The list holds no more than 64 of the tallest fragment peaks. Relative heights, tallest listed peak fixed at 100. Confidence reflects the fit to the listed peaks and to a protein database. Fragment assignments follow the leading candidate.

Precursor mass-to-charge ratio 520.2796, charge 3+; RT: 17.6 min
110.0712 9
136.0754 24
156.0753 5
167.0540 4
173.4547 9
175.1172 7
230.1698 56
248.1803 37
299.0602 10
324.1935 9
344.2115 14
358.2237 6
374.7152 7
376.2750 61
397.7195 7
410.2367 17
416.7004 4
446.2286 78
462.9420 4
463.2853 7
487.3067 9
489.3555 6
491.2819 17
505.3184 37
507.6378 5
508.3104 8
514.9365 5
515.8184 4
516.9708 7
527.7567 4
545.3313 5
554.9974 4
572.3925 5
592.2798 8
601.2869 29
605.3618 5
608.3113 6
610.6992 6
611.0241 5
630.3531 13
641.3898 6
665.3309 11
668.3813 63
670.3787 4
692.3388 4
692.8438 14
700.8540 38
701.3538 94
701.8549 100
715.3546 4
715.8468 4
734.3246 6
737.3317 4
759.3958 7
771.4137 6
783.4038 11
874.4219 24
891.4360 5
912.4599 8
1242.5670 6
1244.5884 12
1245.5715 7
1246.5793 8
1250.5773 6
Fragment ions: imm Y (136.0754); tag ion (230.1698); b3(2+) (324.1935); b1 (344.2115); y1 (376.2750); b5(2+) (446.2286); a2 (463.2853); y2-H2O (487.3067); b2 (491.2819); y2 (505.3184); b6(2+) (527.7567); b7(2+) (592.2798); y7(2+) (608.3113); b3-NH3 (630.3531); y3 (668.3813); b4-NH3 (759.3958); y4 (783.4038); b5-NH3 (874.4219); b5 (891.4360); y5 (912.4599)
Match: (tmt)-NFREDYEK(tmt) (prob. 99%)
PTMs: a TMT 6/10/11-plex tag on the N-terminus and a TMT 6/10/11-plex tag on K8
Elemental formula: C64[13C]8H109N15[15N]2O21
Mass error: -1.5 ppm
Share of listed intensity explained: 45%
Backbone bonds with an ion: 7 of 7
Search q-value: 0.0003
Measured neutral mass: 1557.817 Da
Order taken from the database: none

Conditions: Biological source: Arabidopsis thaliana. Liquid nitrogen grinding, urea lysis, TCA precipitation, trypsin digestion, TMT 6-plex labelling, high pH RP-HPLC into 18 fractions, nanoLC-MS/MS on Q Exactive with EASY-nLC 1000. Sample conditions: material: seedling. Protease used: trypsin. Fragmentation was carried out by HCD, with Q Exactive as the instrument.